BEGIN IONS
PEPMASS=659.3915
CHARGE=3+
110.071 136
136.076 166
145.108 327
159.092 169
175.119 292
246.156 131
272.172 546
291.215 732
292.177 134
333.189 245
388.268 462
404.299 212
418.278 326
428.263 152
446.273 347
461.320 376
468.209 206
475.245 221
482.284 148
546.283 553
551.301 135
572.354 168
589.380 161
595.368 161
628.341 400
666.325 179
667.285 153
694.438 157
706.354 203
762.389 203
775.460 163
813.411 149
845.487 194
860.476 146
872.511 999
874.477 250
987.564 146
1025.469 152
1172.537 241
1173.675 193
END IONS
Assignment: (itraq4)-ISHLVLPVQPENTLK(itraq4) (likely)
Assignments:
291.215 y1
404.299 y2
845.487 y6
482.284 b3
595.368 b4
694.438 b5
110.071 immonium H
145.108 tag ion

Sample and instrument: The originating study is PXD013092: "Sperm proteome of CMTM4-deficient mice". Sample source (organism): Mus musculus. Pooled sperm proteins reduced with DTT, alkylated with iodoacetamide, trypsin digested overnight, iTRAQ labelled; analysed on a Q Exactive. The sample: material: sperm; itraq mix: Cmtm4 knockout and wild type. Enzyme used for proteolysis: trypsin. The instrument used was Q Exactive.